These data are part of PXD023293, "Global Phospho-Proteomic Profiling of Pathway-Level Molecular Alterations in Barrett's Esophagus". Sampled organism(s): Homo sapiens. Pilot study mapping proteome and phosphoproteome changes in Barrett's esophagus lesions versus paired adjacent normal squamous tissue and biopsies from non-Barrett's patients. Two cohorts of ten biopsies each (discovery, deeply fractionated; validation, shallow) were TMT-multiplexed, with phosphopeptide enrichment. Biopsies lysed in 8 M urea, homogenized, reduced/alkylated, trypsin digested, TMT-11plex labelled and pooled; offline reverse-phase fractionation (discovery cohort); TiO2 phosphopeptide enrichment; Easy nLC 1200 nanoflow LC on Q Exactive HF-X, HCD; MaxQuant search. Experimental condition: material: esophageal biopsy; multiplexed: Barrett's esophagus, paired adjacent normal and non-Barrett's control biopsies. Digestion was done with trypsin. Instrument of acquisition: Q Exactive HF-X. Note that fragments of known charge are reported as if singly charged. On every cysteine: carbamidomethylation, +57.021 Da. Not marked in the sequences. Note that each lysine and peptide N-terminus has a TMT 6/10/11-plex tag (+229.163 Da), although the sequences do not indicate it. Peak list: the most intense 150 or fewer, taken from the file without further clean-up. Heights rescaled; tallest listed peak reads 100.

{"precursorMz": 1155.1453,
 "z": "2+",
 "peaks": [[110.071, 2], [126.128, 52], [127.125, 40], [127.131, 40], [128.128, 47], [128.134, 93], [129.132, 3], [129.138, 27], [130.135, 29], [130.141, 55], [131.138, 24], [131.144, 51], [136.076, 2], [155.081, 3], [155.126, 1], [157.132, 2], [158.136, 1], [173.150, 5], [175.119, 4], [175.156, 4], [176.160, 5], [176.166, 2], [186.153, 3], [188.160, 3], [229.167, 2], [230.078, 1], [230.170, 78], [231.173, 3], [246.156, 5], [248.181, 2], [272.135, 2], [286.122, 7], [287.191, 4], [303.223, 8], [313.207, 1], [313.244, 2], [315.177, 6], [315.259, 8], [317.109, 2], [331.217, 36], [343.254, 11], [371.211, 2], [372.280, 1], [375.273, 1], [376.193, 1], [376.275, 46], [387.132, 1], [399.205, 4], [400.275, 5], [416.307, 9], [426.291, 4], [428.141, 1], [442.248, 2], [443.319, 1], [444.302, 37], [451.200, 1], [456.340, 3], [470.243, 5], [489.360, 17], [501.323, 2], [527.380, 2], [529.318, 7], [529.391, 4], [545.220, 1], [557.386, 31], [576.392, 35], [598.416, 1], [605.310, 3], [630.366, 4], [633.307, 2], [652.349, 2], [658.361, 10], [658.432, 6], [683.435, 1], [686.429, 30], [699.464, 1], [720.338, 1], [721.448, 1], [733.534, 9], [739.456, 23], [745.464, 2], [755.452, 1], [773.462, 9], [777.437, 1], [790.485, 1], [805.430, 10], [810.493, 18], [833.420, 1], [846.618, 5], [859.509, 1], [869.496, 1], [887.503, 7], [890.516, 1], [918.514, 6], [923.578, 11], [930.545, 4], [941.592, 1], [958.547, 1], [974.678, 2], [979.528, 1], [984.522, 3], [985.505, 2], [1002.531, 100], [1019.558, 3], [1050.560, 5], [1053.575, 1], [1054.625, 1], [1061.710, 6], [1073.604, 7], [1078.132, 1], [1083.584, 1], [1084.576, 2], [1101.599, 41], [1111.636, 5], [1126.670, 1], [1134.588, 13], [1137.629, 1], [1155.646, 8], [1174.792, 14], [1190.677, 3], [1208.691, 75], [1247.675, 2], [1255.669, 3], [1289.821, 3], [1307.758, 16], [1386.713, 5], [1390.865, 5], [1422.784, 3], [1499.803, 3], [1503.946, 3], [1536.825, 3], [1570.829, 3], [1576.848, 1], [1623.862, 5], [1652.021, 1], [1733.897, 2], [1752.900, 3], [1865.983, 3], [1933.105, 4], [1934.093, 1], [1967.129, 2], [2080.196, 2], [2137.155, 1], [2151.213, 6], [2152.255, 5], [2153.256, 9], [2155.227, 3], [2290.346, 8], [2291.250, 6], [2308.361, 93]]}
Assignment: TILESNDVPGMLAYSLK
P(correct): 0.99
Modifications: only the fixed ones
Chemical formula: C98[13C]8H175N21[15N]2O31S
Protein: 26S proteasome non-ATPase regulatory subunit 1 (PSMD1, Q99460)
Organism: Homo sapiens
Precursor neutral mass: 2308.276 Da
Interpreted peaks: [(126.13, "reporter ion"), (127.13, "reporter ion"), (127.13, "reporter ion"), (128.13, "reporter ion"), (128.13, "reporter ion"), (129.13, "reporter ion"), (129.14, "reporter ion"), (130.14, "reporter ion"), (130.14, "reporter ion"), (131.14, "reporter ion"), (131.14, "reporter ion"), (136.08, "immonium Y"), (155.08, "int(PG)"), (230.08, "int(ND)"), (230.17, "cleaved tag"), (231.17, "cleaved tag M+1"), (286.12, "int(PGM)"), (303.22, "a1"), (317.11, "int(SND)"), (331.22, "b1"), (376.28, "y1"), (399.21, "int(PGML)"), (416.31, "a2"), (426.29, "b2-H2O"), (444.30, "b2"), (470.24, "int(PGMLA)"), (489.36, "y2"), (529.39, "a3"), (557.39, "b3"), (576.39, "y3"), (633.31, "int(PGMLAY)"), (658.43, "a4"), (686.43, "b4"), (721.45, "y4-H2O"), (739.46, "y4"), (745.46, "a5"), (755.45, "b5-H2O"), (773.46, "b5"), (810.49, "y5"), (859.51, "a6"), (869.50, "b6-H2O"), (887.50, "b6"), (923.58, "y6"), (984.52, "b7-H2O"), (985.51, "b7-NH3"), (1002.53, "b7"), (1054.63, "y7"), (1073.60, "a8"), (1083.58, "b8-H2O"), (1084.58, "b8-NH3"), (1101.60, "b8"), (1111.64, "y8"), (1190.68, "y9-H2O"), (1208.69, "y9"), (1255.67, "b10"), (1307.76, "y10"), (1386.71, "b11"), (1422.78, "y11"), (1499.80, "b12"), (1536.83, "y12"), (1570.83, "b13"), (1623.86, "y13"), (1733.90, "b14"), (1752.90, "y14"), (1865.98, "y15")]